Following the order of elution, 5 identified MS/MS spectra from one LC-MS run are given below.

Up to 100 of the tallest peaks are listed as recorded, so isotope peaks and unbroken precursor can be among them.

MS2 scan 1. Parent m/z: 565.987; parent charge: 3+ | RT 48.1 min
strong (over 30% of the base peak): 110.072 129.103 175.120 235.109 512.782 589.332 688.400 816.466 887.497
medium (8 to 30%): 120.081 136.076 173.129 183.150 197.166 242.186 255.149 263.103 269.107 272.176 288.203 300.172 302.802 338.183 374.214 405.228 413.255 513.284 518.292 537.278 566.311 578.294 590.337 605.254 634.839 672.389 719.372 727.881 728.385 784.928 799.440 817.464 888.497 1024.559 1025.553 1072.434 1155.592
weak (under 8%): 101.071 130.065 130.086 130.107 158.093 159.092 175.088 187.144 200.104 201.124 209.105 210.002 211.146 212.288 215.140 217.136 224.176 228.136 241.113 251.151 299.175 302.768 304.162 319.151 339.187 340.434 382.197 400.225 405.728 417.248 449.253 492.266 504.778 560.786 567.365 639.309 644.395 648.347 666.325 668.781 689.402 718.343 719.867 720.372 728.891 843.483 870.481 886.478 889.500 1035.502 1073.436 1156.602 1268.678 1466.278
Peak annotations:
| m/z | ion |
|---|---|
| 175.12 | y1 +R |
| 304.16 | y2 +E |
| 417.25 | y3 +I |
| 518.29 | y4 +T |
| 589.33 | y5 +A |
| 688.40 | y6 +V |
| 816.47 | y7 +Q |
| 887.50 | y8 +A |
| 1024.56 | y9 +H |
| 512.78 | y9++ |
| 1155.59 | y10 +M |
| 578.29 | y10++ |
| 1268.68 | y11 +L |
| 634.84 | y11++ |
| 727.88 | y12++ +W |
| 242.19 | b2 +KL |
| 672.39 | b5 +WLM |
| 405.23 | b6++ +H |
| 504.78 | b8++ +AQ |
| 158.09 | y1-NH3 |
| 400.23 | y3-NH3 |
| 799.44 | y7-NH3 |
| 870.48 | y8-NH3 |
| 719.37 | y12-NH3++ |
| 224.18 | b2-H2O |
| 644.40 | a5 |
| 187.14 | int TI-CO |
| 200.10 | int AQ |
| 209.11 | int HA |
| 215.14 | int TI |
| 228.14 | int QV |
| 241.11 | int MH-CO |
| 269.11 | int MH |
| 272.18 | int LW-CO |
| 300.17 | int LW |
| 413.26 | int LWL |
| 101.07 | Q immonium |
| 110.07 | H immonium |
| 159.09 | W immonium |
| 405.73 | b6++ isotope |
| 513.28 | y9++ isotope |
| 590.34 | y5 isotope |
| 689.40 | y6 isotope |
| 719.87 | y12-NH3++ isotope |
| 720.37 | y12-NH3++ 2nd isotope |
| 728.39 | y12++ isotope |
| 728.89 | y12++ 2nd isotope |
| 817.46 | y7 isotope |
| 888.50 | y8 isotope |
| 889.50 | y8 2nd isotope |
| 1156.60 | y10 isotope |
Match: KLWLMHAQVATIER
Confidence in the match: almost certain, 99%
Chemical formula: C77H126N22O19S; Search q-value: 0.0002

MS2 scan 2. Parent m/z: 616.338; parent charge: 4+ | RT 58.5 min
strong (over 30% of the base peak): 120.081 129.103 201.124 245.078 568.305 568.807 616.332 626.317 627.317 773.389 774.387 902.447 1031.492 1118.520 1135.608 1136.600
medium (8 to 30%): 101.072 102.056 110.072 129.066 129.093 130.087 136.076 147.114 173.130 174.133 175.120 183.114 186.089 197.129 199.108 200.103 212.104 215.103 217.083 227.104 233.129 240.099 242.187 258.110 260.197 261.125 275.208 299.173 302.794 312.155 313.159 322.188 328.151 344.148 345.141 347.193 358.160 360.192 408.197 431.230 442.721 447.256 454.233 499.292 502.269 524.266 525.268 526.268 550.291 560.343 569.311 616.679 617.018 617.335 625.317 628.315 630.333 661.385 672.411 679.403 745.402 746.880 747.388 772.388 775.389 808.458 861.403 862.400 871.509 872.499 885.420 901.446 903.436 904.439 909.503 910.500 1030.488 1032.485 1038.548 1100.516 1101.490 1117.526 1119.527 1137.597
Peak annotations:
| m/z | ion |
|---|---|
| 147.11 | y1 +K |
| 275.21 | y2 +K |
| 447.26 | y4 +GD |
| 560.34 | y5 +L |
| 661.39 | y6 +T |
| 808.46 | y7 +F |
| 909.50 | y8 +T |
| 1038.55 | y9 +E |
| 1135.61 | y10 +P |
| 568.31 | y10++ |
| 746.88 | y13++ +DEL |
| 242.19 | b2 +LK |
| 672.41 | b6 |
| 871.51 | b8 +AQ |
| 129.10 | y1-H2O |
| 130.09 | y1-NH3 |
| 322.19 | y6-H2O++ |
| 616.33 | prec++++ |
| 299.17 | int AQV |
| 328.15 | int PET |
| 344.15 | int VDE |
| 358.16 | int DEL |
| 360.19 | int PYV |
| 431.23 | int PYVA |
| 502.27 | int PYVAA |
| 101.07 | Q immonium |
| 102.06 | E immonium |
| 120.08 | F immonium |
| 136.08 | Y immonium |
| 568.81 | y10++ isotope |
| 569.31 | y10++ 2nd isotope |
| 747.39 | y13++ isotope |
| 910.50 | y8 isotope |
Match: LKPYVAAQVDELPETFTLGDKK
Confidence in the match: almost certain, 99%
Chemical formula: C113H180N26O35; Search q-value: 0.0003

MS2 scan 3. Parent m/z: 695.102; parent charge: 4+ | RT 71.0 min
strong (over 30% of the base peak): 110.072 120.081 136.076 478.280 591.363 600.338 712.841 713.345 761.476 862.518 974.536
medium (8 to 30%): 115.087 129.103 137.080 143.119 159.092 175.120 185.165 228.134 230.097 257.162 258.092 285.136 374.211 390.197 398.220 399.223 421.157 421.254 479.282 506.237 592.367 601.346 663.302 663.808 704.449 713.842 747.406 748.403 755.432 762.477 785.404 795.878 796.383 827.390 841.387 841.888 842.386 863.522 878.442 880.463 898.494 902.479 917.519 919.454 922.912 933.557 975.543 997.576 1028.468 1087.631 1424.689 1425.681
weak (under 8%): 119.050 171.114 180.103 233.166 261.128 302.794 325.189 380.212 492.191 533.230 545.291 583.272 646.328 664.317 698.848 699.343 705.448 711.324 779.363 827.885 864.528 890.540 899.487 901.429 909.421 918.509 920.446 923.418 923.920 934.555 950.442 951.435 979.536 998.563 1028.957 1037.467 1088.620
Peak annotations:
| m/z | ion |
|---|---|
| 175.12 | y1 +R |
| 421.25 | y3 +FV |
| 478.28 | y4 +G |
| 591.36 | y5 +L |
| 704.45 | y6 +L |
| 761.48 | y7 +G |
| 862.52 | y8 +T |
| 933.56 | y9 +A |
| 398.22 | b3 +LFH |
| 545.29 | b4 +F |
| 646.33 | b5 +T |
| 919.45 | b7 +SW |
| 663.30 | b11++ |
| 1424.69 | b12 +V |
| 712.84 | b12++ |
| 841.39 | b14++ +PC[+57.0215] |
| 922.91 | b15++ +Y |
| 1037.47 | b18++ +ATG |
| 257.16 | y2-NH3 |
| 380.21 | b3-H2O |
| 901.43 | b7-H2O |
| 1028.47 | b18-H2O++ |
| 233.17 | a2 |
| 143.12 | int GL-CO |
| 171.11 | int GL |
| 230.10 | int PC[+57.0215]-CO |
| 258.09 | int PC[+57.0215] |
| 285.14 | int FH |
| 421.16 | int PC[+57.0215]Y |
| 492.19 | int PC[+57.0215]YA |
| 506.24 | int PDHGV |
| 110.07 | H immonium |
| 120.08 | F immonium |
| 136.08 | Y immonium |
| 159.09 | W immonium |
| 137.08 | Y immonium isotope |
| 399.22 | b3 isotope |
| 479.28 | y4 isotope |
| 592.37 | y5 isotope |
| 663.81 | b11++ isotope |
| 705.45 | y6 isotope |
| 713.35 | b12++ isotope |
| 713.84 | b12++ 2nd isotope |
| 762.48 | y7 isotope |
| 841.89 | b14++ isotope |
| 842.39 | b14++ 2nd isotope |
| 863.52 | y8 isotope |
| 864.53 | y8 2nd isotope |
| 923.42 | b15++ isotope |
| 923.92 | b15++ 2nd isotope |
| 934.56 | y9 isotope |
| 1425.68 | b12 isotope |
Match: LFHFTSWPDHGVPC[+57.0215]YATGLLGFVR
Confidence in the match: almost certain, 99%
Chemical formula: C132H185N33O32S; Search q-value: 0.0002

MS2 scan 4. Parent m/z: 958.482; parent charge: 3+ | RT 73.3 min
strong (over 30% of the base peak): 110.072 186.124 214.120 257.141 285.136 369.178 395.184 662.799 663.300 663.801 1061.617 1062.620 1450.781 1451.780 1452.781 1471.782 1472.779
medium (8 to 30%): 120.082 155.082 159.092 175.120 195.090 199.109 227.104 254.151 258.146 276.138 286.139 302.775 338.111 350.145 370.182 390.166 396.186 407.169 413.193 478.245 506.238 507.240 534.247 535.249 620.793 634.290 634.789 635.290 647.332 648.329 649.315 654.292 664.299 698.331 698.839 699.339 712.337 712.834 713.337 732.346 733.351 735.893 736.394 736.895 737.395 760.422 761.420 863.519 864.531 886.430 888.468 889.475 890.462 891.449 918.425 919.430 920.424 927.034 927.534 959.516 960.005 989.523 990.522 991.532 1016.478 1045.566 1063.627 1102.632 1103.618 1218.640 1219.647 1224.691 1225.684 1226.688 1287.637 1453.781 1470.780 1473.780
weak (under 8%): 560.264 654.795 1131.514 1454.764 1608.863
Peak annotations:
| m/z | ion |
|---|---|
| 175.12 | y1 +R |
| 863.52 | y7 |
| 1061.62 | y9 +PT |
| 1224.69 | y10 +Y |
| 1450.78 | y12 +PE |
| 285.14 | b2 +HF |
| 413.19 | b3 +Q |
| 560.26 | b4 +F |
| 732.35 | b6 +TA |
| 918.43 | b7 +W |
| 634.29 | b10++ +PDH |
| 662.80 | b11++ +G |
| 712.34 | b12++ +V |
| 395.18 | b3-H2O |
| 654.29 | b11-NH3++ |
| 257.14 | a2 |
| 254.15 | int GVP |
| 350.15 | int PDH |
| 390.17 | int PEY |
| 407.17 | int PDHG |
| 506.24 | int PDHGV |
| 110.07 | H immonium |
| 120.08 | F immonium |
| 159.09 | W immonium |
| 258.15 | a2 isotope |
| 286.14 | b2 isotope |
| 396.19 | b3-H2O isotope |
| 507.24 | int PDHGV isotope |
| 634.79 | b10++ isotope |
| 635.29 | b10++ 2nd isotope |
| 654.80 | b11-NH3++ isotope |
| 733.35 | b6 isotope |
Match: HFQFTAWPDHGVPEYPTPFLAFLR
Confidence in the match: almost certain, 99%
Chemical formula: C141H189N33O33; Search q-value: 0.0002

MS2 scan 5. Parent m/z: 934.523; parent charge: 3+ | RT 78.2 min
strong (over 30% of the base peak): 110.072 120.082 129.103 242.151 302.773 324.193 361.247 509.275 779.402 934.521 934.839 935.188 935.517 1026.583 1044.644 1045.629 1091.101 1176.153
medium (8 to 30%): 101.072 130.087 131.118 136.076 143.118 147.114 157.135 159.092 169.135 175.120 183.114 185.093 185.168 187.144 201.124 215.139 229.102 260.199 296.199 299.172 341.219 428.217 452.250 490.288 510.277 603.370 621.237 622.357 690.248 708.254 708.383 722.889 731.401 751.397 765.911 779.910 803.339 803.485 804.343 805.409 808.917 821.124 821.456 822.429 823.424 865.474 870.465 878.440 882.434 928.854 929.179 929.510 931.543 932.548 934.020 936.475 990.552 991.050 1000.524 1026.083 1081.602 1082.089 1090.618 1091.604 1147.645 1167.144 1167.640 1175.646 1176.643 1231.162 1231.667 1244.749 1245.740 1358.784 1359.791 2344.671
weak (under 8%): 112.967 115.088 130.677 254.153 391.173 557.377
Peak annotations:
| m/z | ion |
|---|---|
| 147.11 | y1 +K |
| 260.20 | y2 +L |
| 361.25 | y3 +T |
| 490.29 | y4 +E |
| 603.37 | y5 +L |
| 803.49 | y7 +SL |
| 931.54 | y8 +Q |
| 1044.64 | y9 +L |
| 1244.75 | y11 +SI |
| 1358.78 | y12 +N |
| 990.55 | y17++ |
| 1026.08 | y18++ +A |
| 1090.62 | y19++ +E |
| 1175.65 | y21++ +GL |
| 324.19 | b3 +[-17.0265]-QVI |
| 452.25 | b4 +Q |
| 509.28 | b5 +G |
| 622.36 | b6 +L |
| 751.40 | b7 +E |
| 822.43 | b8 +A |
| 779.40 | b14++ |
| 129.10 | y1-H2O |
| 130.09 | y1-NH3 |
| 1081.60 | y19-H2O++ |
| 1082.09 | y19-NH3++ |
| 1167.14 | y21-NH3++ |
| 1231.16 | y22-NH3++ |
| 805.41 | b8-NH3 |
| 870.47 | b16-H2O++ |
| 1091.10 | b20-H2O++ |
| 1147.65 | b21-H2O++ |
| 183.11 | a2 |
| 296.20 | a3 |
| 928.85 | prec-NH3+++ |
| 934.52 | prec+++ |
| 187.14 | int TL-CO |
| 201.12 | int SI |
| 215.14 | int TL |
| 242.15 | int IQ |
| 299.17 | int IQG |
| 341.22 | int VIQ |
| 428.22 | int QGLE |
| 101.07 | Q immonium |
| 110.07 | H immonium |
| 510.28 | b5 isotope |
| 779.91 | b14++ isotope |
| 932.55 | y8 isotope |
| 991.05 | y17++ isotope |
| 1026.58 | y18++ isotope |
| 1091.60 | b20-H2O++ isotope |
| 1167.64 | y21-NH3++ isotope |
| 1176.15 | y21++ isotope |
| 1231.67 | y22-NH3++ isotope |
| 1359.79 | y12 isotope |
Match: [-17.0265]-QVIQGLEALKNEHNSILQSLLETLK
Confidence in the match: almost certain, 99%
Chemical formula: C124H209N33O40; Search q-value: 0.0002

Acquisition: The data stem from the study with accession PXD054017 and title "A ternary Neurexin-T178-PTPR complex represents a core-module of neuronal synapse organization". The study's record names Mus musculus and Rattus norvegicus. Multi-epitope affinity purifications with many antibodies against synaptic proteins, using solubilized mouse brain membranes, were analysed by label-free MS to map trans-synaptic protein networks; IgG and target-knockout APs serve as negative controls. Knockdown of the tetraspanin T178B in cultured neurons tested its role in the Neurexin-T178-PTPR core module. Protease for the digest: trypsin. Note that fragmentation was by HCD.